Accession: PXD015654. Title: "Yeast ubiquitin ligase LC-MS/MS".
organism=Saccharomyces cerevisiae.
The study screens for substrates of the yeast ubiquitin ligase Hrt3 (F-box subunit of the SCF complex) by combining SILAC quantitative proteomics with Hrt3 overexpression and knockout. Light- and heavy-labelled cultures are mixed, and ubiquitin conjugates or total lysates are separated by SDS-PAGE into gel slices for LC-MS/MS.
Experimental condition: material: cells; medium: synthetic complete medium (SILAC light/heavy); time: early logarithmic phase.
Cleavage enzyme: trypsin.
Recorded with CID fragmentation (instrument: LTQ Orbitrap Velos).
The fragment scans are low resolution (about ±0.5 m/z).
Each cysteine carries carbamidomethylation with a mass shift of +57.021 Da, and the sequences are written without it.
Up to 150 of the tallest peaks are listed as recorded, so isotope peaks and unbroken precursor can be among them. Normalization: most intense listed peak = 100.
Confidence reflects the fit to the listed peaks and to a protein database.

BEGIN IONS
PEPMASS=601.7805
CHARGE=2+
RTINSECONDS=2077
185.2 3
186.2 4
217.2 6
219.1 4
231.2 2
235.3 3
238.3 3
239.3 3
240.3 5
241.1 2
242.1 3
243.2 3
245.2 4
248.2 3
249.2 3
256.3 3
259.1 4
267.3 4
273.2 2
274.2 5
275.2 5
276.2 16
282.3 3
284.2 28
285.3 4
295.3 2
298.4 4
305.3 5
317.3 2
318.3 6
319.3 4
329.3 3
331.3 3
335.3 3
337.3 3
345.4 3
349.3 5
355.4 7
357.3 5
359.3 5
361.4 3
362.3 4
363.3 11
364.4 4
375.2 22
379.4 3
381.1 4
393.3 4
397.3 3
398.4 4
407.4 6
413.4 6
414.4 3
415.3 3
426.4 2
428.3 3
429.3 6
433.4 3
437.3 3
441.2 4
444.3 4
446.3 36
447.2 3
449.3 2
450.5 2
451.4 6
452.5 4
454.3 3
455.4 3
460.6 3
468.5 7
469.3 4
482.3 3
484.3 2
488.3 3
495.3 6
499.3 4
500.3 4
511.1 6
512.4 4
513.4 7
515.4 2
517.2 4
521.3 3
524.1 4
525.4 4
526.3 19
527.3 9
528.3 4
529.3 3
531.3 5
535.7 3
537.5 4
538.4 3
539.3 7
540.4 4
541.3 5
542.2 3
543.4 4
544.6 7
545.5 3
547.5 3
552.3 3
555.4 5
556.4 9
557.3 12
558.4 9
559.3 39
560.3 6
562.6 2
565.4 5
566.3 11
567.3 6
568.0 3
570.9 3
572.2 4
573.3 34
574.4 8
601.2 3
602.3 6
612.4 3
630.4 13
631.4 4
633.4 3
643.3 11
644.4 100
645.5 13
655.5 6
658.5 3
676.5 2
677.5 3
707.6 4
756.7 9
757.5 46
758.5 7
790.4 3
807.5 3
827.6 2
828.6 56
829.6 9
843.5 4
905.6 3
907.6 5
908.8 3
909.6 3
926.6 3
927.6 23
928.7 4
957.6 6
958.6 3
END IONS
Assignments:
y5: 644.4
y7: 828.6
y6: 757.5
b5: 559.3
b4: 446.3
y4: 573.3
y8: 927.6
b3: 375.2
b2: 276.2
b6: 630.4
y5 iso1: 645.5
y7 iso1: 829.6
y4-NH3: 556.4
y4 iso1: 574.4
y6 iso1: 758.5
b5 iso1: 560.3
y3: 413.4
b5-H2O: 541.3
y2: 298.4
y8 iso1: 928.7
b6 iso1: 631.4
a2: 248.2
y1: 185.2
b4 iso1: 447.2
b6-H2O: 612.4
b7: 790.4
Possible sequences:
1. DCVAIACDLR(+10.01), 99%
Chemical formula: C41[13C]6H81N11[15N]4O17S2; Calculated monoisotopic mass: 1201.5459 Da; Error: +0.5 ppm; Cleavages seen: 8 of 9; Species: Saccharomyces cerevisiae; Observed mass: 1201.546 Da